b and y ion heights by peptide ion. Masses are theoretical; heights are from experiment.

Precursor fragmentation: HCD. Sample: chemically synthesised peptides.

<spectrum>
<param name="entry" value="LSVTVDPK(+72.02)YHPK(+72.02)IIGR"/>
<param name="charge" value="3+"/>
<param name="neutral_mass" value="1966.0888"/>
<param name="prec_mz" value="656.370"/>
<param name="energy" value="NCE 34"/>
<mass_to_charge>175.119 201.123 232.140 300.192 345.224 378.242 401.239 446.772 458.309 628.362 676.888 734.401 755.477 783.936 834.459 892.536 927.510 1055.600 1352.769</mass_to_charge>
<rel>148 331 85 31 70 56 58 41 38 102 999 148 580 49 82 318 42 265 125</rel>
<annotation>"y1" "b2" "y2" "b3" "y3" "y6 2+" "b4" "y7 2+" "y4" "y9 2+" "y10 2+" "y11 2+" "y6" "y12 2+" "y13 2+" "y7" "y15 2+" "y8" "y10"</annotation>
</spectrum>

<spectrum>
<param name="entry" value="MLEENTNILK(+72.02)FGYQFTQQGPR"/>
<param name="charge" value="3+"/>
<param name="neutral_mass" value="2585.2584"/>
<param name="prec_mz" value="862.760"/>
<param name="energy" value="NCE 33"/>
<mass_to_charge>175.119 245.132 272.172 329.193 374.174 417.217 457.252 481.246 503.217 562.778 585.310 591.289 617.260 629.821 686.358 718.308 764.881 832.351 833.426 945.435 961.485 1058.519 1124.548 1181.570 1258.635 1328.638 1528.754 1641.838</mass_to_charge>
<rel>114 149 138 380 93 17 246 14 33 18 249 15 58 45 649 52 18 123 999 350 641 200 345 957 65 662 173 53</rel>
<annotation>"y1" "b2" "y2" "y3" "b3" "y7 2+" "y4" "y8 2+" "b4" "y9 2+" "y5" "y10 2+" "b5" "b10 2+" "y6" "b6" "y12 2+" "b7" "y7" "b8" "y8" "b9" "y9" "y10" "b10" "y11" "y12" "y13"</annotation>
</spectrum>

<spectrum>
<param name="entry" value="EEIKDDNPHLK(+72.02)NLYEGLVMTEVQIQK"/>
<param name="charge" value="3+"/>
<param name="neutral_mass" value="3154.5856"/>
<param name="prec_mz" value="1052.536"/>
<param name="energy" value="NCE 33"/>
<mass_to_charge>147.113 259.092 275.171 388.255 516.314 539.744 615.382 744.425 753.365 809.907 844.368 845.473 891.439 955.960 976.513 984.471 1041.013 1075.582 1078.480 1090.547 1191.564 1245.687 1537.793</mass_to_charge>
<rel>376 908 142 231 420 164 231 257 361 226 232 483 338 169 999 431 345 665 192 222 259 494 264</rel>
<annotation>"y1" "b2" "y2" "y3" "y4" "b9 2+" "y5" "y6" "b12 2+" "b13 2+" "b7" "y7" "b14 2+" "b15 2+" "y8" "b16 2+" "b17 2+" "y9" "b9" "b18 2+" "b10" "y11" "y13"</annotation>
</spectrum>

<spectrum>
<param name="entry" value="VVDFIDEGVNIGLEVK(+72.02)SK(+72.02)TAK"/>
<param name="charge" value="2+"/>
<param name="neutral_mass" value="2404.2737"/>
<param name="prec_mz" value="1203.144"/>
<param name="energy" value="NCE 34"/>
<mass_to_charge>147.113 199.144 218.150 314.171 319.198 461.239 519.314 574.324 606.346 689.350 806.462 818.393 875.415 905.530 974.483 1034.573 1088.526 1147.657 1201.610 1204.678 1317.762 1371.715 1431.805 1530.874 1587.895 1716.938 1831.965 1945.049</mass_to_charge>
<rel>68 214 73 828 180 323 204 102 534 74 472 51 134 273 50 267 24 116 43 999 213 33 433 71 222 80 165 39</rel>
<annotation>"y1" "b2" "y2" "b3" "y3" "b4" "y4" "b5" "y5" "b6" "y6" "b7" "b8" "y7" "b9" "y8" "b10" "y9" "b11" "y10" "y11" "b13" "y12" "y13" "y14" "y15" "y16" "y17"</annotation>
</spectrum>

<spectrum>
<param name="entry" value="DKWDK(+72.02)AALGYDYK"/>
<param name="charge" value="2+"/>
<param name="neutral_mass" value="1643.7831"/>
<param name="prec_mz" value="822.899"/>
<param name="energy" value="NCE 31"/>
<mass_to_charge>147.113 244.129 310.176 425.203 430.208 545.235 588.266 645.288 701.338 745.352 749.846 758.372 765.385 816.389 829.409 887.426 1000.510 1057.531 1100.562 1215.589 1220.595 1335.622 1401.668</mass_to_charge>
<rel>382 656 999 162 321 207 187 449 34 147 30 521 157 151 280 133 181 39 379 344 35 217 302</rel>
<annotation>"y1" "b2" "y2" "y3" "b3" "b4" "y4" "y5" "y11 2+" "b5" "b12 2+" "y6" "y12 2+" "b6" "y7" "b7" "b8" "b9" "y9" "y10" "b10" "b11" "y11"</annotation>
</spectrum>

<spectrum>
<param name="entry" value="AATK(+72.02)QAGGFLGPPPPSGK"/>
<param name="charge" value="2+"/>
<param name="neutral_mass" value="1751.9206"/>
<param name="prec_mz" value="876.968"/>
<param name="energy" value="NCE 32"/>
<mass_to_charge>143.081 147.113 204.134 244.129 388.219 444.245 485.272 509.272 572.304 582.325 679.377 700.362 736.399 757.384 775.404 849.483 996.551 1053.573 1074.558 1110.594 1181.631 1309.690 1509.806</mass_to_charge>
<rel>147 133 110 104 231 220 344 21 130 769 781 68 999 9 27 440 146 158 64 377 350 262 32</rel>
<annotation>"b2" "y1" "y2" "b3" "y4" "b4" "y5" "b10 2+" "b5" "y6" "y7" "b7" "y8" "b8" "b16 2+" "y9" "y10" "y11" "b11" "y12" "y13" "y14" "y15"</annotation>
</spectrum>

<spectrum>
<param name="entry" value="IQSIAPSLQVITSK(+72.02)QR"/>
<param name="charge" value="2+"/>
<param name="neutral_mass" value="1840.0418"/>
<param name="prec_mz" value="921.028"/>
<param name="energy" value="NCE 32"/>
<mass_to_charge>175.119 242.150 303.178 329.182 442.266 503.294 513.303 572.838 590.326 664.880 691.373 804.457 810.472 864.486 903.526 1031.584 1144.668 1231.700 1328.753 1399.790 1512.874 1538.879 1599.906</mass_to_charge>
<rel>240 352 15 374 46 20 31 12 58 117 182 160 11 6 253 153 31 54 999 355 40 2 49</rel>
<annotation>"y1" "b2" "y2" "b3" "b4" "y3" "b5" "y9 2+" "y4" "y11 2+" "y5" "y6" "b8" "y15 2+" "y7" "y8" "y9" "y10" "y11" "y12" "y13" "b14" "y14"</annotation>
</spectrum>